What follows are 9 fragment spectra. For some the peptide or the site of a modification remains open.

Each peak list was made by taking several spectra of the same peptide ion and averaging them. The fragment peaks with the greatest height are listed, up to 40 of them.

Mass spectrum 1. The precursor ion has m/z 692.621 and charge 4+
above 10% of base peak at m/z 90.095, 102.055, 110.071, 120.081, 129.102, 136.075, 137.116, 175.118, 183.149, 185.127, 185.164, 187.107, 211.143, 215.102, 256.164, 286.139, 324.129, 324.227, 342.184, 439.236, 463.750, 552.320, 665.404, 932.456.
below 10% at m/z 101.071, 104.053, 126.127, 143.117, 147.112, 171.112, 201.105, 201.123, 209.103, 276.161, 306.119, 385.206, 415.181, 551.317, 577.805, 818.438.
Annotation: 110.071 -> immonium H | 185.127 -> y1 | 215.102 -> b2 | 286.139 -> b3 | 187.107 -> a2 | 102.055 -> immonium E | 551.317 -> b6-H2O | 101.071 -> immonium Q
ID: VDALVAAGVDVLLIDSSHGHSEGVLQR[+10.0083], 60%

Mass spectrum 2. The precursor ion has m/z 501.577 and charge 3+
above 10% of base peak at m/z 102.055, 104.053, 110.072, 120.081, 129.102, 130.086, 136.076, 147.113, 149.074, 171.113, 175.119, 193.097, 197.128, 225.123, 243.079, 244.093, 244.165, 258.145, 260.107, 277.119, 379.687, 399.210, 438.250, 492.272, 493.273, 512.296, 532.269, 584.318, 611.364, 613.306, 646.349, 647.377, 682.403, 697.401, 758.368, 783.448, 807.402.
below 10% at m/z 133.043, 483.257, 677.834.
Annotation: 758.368 -> y6 | 104.053 -> immonium M | 175.119 -> y1 | 260.107 -> b2 | 613.306 -> y10-H2O(2+) | 379.687 -> y6(2+) | 532.269 -> y4 | 102.055 -> immonium E | 243.079 -> b2-NH3 | 677.834 -> y11-NH3(2+)
ID: MQIDSK[+42.0106]PEELDR, 90%
Elemental formula: C62H103N17O24S
Calculated monoisotopic mass: 1501.7083 Da
Stretches of unproven order: M1-Q2, I3-K6, P7-E8, E9-D11

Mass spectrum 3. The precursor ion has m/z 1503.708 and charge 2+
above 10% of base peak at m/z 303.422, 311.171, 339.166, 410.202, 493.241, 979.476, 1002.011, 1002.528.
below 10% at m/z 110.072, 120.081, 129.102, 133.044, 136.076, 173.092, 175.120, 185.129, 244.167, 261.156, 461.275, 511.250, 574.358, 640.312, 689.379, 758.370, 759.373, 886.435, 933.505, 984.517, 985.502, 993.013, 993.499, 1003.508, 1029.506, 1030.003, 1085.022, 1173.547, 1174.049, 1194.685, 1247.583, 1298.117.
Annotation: 339.166 -> b3-NH3 | 410.202 -> b4-NH3 | 129.102 -> y1-H2O | 511.250 -> b5-NH3 | 261.156 -> y2 | 120.081 -> immonium F | 461.275 -> y4 | 933.505 -> y8 | 574.358 -> y5 | 110.072 -> immonium H | 689.379 -> y6 | 133.044 -> immonium C(cam)
ID: QNLATFC[+57.0215]QTWDDDNVHKLMDLSINK, 60%

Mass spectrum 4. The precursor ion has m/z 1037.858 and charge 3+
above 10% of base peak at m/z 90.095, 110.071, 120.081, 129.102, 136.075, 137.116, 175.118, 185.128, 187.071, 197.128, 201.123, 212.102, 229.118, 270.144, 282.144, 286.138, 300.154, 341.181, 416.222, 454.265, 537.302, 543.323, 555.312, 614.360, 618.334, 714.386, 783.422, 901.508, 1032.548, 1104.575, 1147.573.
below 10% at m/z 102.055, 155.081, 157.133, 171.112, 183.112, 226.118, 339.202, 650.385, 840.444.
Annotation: 618.334 -> y5 | 120.081 -> immonium F | 175.118 -> y1 | 543.323 -> b6 | 286.138 -> internal LDG | 714.386 -> y6-NH3 | 1104.575 -> y10 | 102.055 -> immonium E
ID: TGVALTLDGAT[+14.0157]FSSETTLNNGTNTIPFQAR, 60%

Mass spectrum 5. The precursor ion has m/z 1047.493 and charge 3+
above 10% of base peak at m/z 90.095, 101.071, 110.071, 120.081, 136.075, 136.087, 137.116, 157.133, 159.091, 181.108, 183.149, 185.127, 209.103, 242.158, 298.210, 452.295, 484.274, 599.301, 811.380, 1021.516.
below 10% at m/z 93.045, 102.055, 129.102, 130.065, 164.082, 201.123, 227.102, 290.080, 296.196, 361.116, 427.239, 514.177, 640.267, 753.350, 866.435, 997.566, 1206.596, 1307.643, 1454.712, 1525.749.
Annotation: 110.071 -> immonium H | 209.103 -> b2 | 120.081 -> immonium F | 181.108 -> a2 | 101.071 -> immonium Q | 753.350 -> b7 | 866.435 -> b8 | 361.116 -> internal C[+57.0215]EA | 102.055 -> immonium E | 514.177 -> internal PDDAD | 640.267 -> b6
ID: HATNSELLC[+57.0215]EAFLHAF[+0.9840]TGQPLPDDADLR[+0.9840], 50%; HATNSELLC[+57.0215]EAFLHAF[+0.9840]TGQ[+0.9840]PLPDDADLR, 5%

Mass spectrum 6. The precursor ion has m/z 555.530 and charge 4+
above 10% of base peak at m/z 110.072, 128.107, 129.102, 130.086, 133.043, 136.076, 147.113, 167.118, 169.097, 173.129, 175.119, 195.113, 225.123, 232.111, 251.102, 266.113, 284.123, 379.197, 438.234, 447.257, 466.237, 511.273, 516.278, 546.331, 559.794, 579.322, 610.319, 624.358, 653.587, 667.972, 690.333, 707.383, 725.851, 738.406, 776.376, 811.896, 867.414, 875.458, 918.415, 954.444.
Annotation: 690.333 -> y13(2+) | 610.319 -> y12(2+) | 559.794 -> y11(2+) | 725.851 -> y14(2+) | 266.113 -> b3-H2O | 776.376 -> y15(2+) | 175.119 -> y1 | 511.273 -> y5 | 438.234 -> y8(2+) | 133.043 -> immonium C(cam) | 875.458 -> y8 | 811.896 -> y16(2+) | 284.123 -> b3 | 110.072 -> immonium H | 738.406 -> y7 | 379.197 -> b4-H2O | 624.358 -> y6 | 516.278 -> y10(2+)
ID: GPS[+42.0106]ISIATAC[+57.0215]TSGVHNIGHAAR, 99%
Elemental formula: C92H151N31O31S
Calculated monoisotopic mass: 2218.0913 Da
Stretches of unproven order: G1-S3, I4-I6, G13-V14, G18-A21

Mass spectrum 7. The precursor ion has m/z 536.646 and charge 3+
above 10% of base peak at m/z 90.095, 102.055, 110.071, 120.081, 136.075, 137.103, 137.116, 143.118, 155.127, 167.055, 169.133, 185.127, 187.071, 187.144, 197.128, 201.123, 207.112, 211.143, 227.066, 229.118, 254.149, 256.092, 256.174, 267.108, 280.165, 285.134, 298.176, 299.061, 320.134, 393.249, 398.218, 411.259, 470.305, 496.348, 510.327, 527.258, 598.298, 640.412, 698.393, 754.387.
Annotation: 110.071 -> immonium H | 256.174 -> y2 | 137.116 -> y1-H2O | 102.055 -> immonium E | 155.127 -> y1 | 398.218 -> b3 | 470.305 -> y4 | 640.412 -> y6 | 527.258 -> b4 | 754.387 -> b7 | 598.298 -> b5
ID: LFHEAVGLTGITLTK[+8.0142], 99%
Elemental formula: C68[13C]6H122N16[15N]2O21
Calculated monoisotopic mass: 1606.9174 Da
Stretches of unproven order: L1-H3, V6-G7, L8-T9, G10-I11, T12-L13

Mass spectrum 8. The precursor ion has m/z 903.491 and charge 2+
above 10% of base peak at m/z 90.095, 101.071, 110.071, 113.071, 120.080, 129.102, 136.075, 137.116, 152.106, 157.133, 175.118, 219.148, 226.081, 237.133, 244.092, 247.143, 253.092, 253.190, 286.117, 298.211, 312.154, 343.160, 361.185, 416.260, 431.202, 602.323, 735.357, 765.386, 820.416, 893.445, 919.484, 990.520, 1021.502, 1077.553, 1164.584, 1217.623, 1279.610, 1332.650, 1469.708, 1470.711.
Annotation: 110.071 -> immonium H | 244.092 -> internal GEG | 101.071 -> immonium Q | 298.211 -> b3 | 416.260 -> y4 | 175.118 -> y1 | 157.133 -> a2 | 136.075 -> immonium Y | 893.445 -> y8 | 765.386 -> y7 | 1021.502 -> y9 | 602.323 -> y6 | 226.081 -> internal GEG-H2O
ID: IAIVHDK[+8.0142]QQYGEGLAR, 90%
Elemental formula: C73[13C]6H128N22[15N]2O24
Calculated monoisotopic mass: 1804.9675 Da
Stretches of unproven order: I1-I3, V4-K7, G11-E12, G13-A15

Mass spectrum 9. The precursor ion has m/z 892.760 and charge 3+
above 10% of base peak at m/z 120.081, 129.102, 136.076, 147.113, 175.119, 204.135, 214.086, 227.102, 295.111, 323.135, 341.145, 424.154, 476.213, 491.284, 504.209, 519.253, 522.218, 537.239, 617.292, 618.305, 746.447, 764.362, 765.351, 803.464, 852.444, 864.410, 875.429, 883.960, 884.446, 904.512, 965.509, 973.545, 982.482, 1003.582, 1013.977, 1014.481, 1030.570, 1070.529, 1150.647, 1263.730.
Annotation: 120.081 -> immonium F | 424.154 -> b3 | 295.111 -> b2 | 1014.481 -> y18(2+) M+1 | 175.119 -> y1 | 537.239 -> b4 | 864.410 -> y15(2+) | 1013.977 -> y18(2+) | 965.509 -> y8 | 1070.529 -> y19(2+) | 765.351 -> b6 | 519.253 -> y4
ID: FM[+15.9949]ELIDALAQETADM[+15.9949]PLHVQTDR, 90%
Elemental formula: C114H182N30O40S2
Calculated monoisotopic mass: 2675.2571 Da
Stretches of unproven order: F1-M2, A7-L8, A9-M15, P16-V19, Q20-D22

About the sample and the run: In terms of species, the sample is from Escherichia coli. How were the ions fragmented? By HCD.